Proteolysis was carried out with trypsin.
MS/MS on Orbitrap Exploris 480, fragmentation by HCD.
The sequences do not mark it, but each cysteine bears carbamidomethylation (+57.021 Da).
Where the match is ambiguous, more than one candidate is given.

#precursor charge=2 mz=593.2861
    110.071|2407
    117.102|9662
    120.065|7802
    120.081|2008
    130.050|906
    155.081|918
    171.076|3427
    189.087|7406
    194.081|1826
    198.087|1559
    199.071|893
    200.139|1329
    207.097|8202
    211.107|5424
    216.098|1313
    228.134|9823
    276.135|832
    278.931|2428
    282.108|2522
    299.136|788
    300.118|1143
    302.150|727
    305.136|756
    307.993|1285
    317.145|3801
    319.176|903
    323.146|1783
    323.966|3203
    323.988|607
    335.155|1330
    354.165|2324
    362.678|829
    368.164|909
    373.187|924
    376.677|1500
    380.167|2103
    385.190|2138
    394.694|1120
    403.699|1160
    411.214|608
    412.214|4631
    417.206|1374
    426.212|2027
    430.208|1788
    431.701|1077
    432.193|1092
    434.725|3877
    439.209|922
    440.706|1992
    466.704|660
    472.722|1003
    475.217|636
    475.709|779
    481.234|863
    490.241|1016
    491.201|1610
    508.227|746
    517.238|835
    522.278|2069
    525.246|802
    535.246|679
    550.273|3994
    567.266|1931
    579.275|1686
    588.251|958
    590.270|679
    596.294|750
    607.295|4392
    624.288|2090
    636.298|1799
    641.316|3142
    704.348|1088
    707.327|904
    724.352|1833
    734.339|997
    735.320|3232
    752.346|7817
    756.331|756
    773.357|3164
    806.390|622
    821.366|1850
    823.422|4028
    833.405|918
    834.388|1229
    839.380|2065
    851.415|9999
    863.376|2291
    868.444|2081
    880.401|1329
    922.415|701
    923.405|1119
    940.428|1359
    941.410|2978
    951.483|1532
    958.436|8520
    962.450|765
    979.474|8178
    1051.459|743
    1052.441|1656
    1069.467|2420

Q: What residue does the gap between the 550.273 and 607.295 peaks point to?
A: A difference of 57.022 is observed; it matches glycine (G), residue mass 57.021.

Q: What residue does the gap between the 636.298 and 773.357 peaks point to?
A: The step is 137.059; histidine (H) has residue mass 137.059 and matches it.

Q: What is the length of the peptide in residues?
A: A total of 11 residues.

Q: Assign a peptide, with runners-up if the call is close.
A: VQGQHGPFQST
Assignment confidence: 99%
Not ruled out: none close

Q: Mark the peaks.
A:
110.071  immonium H
120.065  y1
120.081  immonium F
155.081  internal-GP
189.087  y2-18
198.087  internal-QS-18
200.139  a2
207.097  y2
211.107  b2-17
216.098  internal-QS
228.134  b2
276.135  internal-FQ
302.150  internal-GPF
317.145  y3-18
323.146  internal-GQH
335.155  y3
373.187  internal-PFQ
380.167  internal-GQHG
417.206  b8-18^2
426.212  b8^2
430.208  internal-GPFQ
439.209  internal-HGPF
481.234  b9-18^2
490.241  b9^2
522.278  a5
525.246  b10-17^2
550.273  b5
579.275  y5
590.270  b6-17
607.295  b6
636.298  y6
704.348  b7
756.331  y7-17
773.357  y7
823.422  a8
833.405  b8-18
834.388  b8-17
851.415  b8
940.428  y9-18
941.410  y9-17
951.483  a9
958.436  y9
962.450  b9-17
979.474  b9
1069.467  y10-17

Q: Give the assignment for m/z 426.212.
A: That peak, m/z 426.212, is b8^2: the first 8 residues (VQGQHGPF), charge 2+.

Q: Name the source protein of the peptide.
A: Napin-1A (P24565, Brassica napus), residues 70 to 80; the same sequence is also encoded elsewhere (other genes: 3).